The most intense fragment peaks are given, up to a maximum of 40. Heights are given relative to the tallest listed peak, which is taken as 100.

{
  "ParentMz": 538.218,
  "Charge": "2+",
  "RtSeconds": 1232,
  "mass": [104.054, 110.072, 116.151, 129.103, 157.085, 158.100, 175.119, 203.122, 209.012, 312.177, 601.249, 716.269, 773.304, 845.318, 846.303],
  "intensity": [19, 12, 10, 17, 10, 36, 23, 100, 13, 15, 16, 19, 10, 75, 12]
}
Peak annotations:
  104.054 immonium M
  110.072 immonium H
  175.119 y1
  203.122 a2
  312.177 y2
  601.249 y4
  716.269 y5
  845.318 y6
Call: MVEDC[Carbamidomethyl]EHR (0.99)
Theoretical neutral mass: 1074.4223 Da
Explained intensity: 72%
From protein: Golgi apparatus protein 1 (GLG1, Q92896)
Protein positions: 538-545
Organism: Homo sapiens
Order taken from the database: M1-V2, C5-E6

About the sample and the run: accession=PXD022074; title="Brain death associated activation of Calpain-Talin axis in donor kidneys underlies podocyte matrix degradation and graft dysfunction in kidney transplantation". Species sampled: Homo sapiens. Sample details: run type: fraction series; material: kidney cortex biopsy, pooled; fraction: gel slice 06. Protease for the digest: trypsin. Mass spectrometer: Q Exactive HF.